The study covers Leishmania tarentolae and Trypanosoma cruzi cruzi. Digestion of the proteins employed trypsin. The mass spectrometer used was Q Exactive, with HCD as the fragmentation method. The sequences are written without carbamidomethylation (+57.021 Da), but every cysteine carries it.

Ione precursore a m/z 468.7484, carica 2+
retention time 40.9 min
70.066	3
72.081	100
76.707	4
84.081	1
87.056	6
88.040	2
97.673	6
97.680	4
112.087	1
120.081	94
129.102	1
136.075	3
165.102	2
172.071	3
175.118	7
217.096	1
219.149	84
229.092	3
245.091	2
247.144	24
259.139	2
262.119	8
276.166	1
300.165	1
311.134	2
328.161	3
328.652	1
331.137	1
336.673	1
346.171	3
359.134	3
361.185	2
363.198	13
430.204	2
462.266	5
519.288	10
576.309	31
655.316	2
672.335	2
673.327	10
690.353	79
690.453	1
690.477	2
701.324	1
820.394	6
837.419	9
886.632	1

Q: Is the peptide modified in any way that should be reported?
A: No, nothing to report.

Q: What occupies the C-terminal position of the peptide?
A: Arginine (R)

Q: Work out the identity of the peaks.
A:
72.081 imm V
87.056 imm N
112.087 imm R-NH3
120.081 imm F
172.071 int NG
175.118 y1
219.149 a2
229.092 int NGG
247.144 b2
259.139 y2-NH3
262.119 int FN
276.166 y2
328.161 int NGGV
336.673 y7-H2O 2+
346.171 y3-NH3
361.185 b3
363.198 y3
462.266 y4
519.288 y5
576.309 y6
672.335 y7-H2O
673.327 y7-NH3
690.353 y7
820.394 y8-NH3
837.419 y8

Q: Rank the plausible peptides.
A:
- VFNGGVSTR (0.99)